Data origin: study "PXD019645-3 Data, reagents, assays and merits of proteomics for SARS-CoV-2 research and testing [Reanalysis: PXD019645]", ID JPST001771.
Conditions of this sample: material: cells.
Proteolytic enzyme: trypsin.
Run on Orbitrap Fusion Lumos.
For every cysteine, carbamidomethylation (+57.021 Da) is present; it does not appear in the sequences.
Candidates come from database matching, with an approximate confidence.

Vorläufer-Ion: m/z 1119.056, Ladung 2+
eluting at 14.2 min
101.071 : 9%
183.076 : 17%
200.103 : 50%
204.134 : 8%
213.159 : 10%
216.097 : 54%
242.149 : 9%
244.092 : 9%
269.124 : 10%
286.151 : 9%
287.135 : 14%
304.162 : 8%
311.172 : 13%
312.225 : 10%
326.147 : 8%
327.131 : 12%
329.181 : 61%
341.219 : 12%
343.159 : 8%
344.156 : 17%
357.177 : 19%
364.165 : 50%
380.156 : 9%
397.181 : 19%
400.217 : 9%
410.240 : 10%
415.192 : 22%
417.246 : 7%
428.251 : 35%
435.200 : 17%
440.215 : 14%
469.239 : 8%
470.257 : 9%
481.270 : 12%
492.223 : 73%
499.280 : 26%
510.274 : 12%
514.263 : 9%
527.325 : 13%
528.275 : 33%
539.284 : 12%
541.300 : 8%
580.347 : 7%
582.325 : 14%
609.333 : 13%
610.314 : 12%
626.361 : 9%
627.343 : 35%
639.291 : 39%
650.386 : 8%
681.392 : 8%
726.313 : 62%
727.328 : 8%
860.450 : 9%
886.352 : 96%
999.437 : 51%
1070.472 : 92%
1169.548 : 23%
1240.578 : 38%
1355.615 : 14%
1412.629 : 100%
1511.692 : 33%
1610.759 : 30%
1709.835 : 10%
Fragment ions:
ion	m/z
imm(Q)	101.071
b(2)-17	183.076
b(2)	200.103
y(2)	204.134
internal LV	213.159
internal QS	216.097
internal QL	242.149
internal GDA	244.092
b(3)-18	269.124
b(3)	287.135
internal SQL-18	311.172
internal LVV	312.225
internal QSQ-18	326.147
internal SQL	329.181
internal QLV	341.219
internal VGDA	343.159
internal QSQ	344.156
internal DAVA	357.177
y(3)	364.165
b(4)-18	397.181
b(4)	415.192
internal SQLV	428.251
y(4)	435.200
y(5)	492.223
b(5)	528.275
b(6)-18	609.333
b(6)-17	610.314
b(6)	627.343
y(6)	639.291
y(8)	886.352
y(9)	999.437
y(10)	1070.472
y(11)	1169.548
y(12)	1240.578
y(13)	1355.615
y(14)	1412.629
y(15)	1511.692
y(16)	1610.759
y(17)	1709.835
First choice: AQSQLVVVGDAVALCSFGACGK - 99%
PTMs: only the fixed ones; Calculated monoisotopic mass: 2236.0980 Da; Share of listed intensity explained: 79%; Backbone bonds with an ion: 18 of 21; Precursor neutral mass: 2236.097 Da; Residues the ladder does not order: A1-Q2, C15-S16, G21-K22